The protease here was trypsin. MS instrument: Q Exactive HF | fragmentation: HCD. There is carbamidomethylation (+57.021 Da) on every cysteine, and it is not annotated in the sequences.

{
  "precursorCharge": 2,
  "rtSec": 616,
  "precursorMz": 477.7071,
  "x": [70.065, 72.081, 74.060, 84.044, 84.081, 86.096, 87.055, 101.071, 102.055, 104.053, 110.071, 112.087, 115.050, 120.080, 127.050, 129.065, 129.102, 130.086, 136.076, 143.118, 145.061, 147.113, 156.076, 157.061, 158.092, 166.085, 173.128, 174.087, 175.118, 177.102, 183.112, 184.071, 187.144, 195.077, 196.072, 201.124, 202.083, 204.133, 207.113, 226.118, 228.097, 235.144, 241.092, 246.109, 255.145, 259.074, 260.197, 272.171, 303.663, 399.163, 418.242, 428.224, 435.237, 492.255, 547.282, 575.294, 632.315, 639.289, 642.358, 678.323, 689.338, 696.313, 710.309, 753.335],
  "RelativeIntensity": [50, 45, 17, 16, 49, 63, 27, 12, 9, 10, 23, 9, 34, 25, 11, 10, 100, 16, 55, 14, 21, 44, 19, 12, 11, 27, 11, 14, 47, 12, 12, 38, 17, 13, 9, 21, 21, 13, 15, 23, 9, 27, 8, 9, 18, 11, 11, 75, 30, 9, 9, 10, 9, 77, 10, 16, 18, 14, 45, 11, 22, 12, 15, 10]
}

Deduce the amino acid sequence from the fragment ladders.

The neutral mass of the precursor (m/z 477.7071, 2+) is 953.400 Da.

y ladder (C-terminus first), start = water + proton (19.018):
y1 175.118: +156.100 = R
y2 272.171: +97.053 = P
y3 435.237: +163.066 = Y
y4 492.255: +57.018 = G
y5 639.289: +147.034 = M(+15.99)
y6 696.313: +57.024 = G
y7 753.335: +57.022 = G
Step from the final y ion to the whole peptide (MH+): 201.07 = tentatively N + S, order unknown

The b ladder begins at 1.007 (a proton) and is read from the N-terminus:
b? 115.050: +114.043 = perhaps N, or G + G
b? 202.083: +87.033 = S

Reading, N- to C-terminus: {114.043}SGGM[Oxidation]GYPR (unresolved stretches are given as masses).

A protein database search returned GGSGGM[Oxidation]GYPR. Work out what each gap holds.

GG weighs 114.043, for the gap of 114.043.
The whole peptide comes to 953.403 Da, against 953.400 measured.

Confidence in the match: 99%
Assigned peaks:
- imm(P), 70.065
- a2, 87.055
- imm(M), 104.053
- imm(R-NH3), 112.087
- b2, 115.050
- imm(Y), 136.076
- y1-NH3, 158.092
- a3, 174.087
- y1, 175.118
- b3-H2O, 184.071
- b3, 202.083
- b4-H2O, 241.092
- y2-NH3, 255.145
- y2, 272.171
- b6-CH4SO, 399.163
- y3, 435.237
- y4, 492.255
- y5-CH4SO, 575.294
- y6-CH4SO, 632.315
- y5, 639.289
- y7-CH4SO, 689.338
- y6, 696.313
- y7, 753.335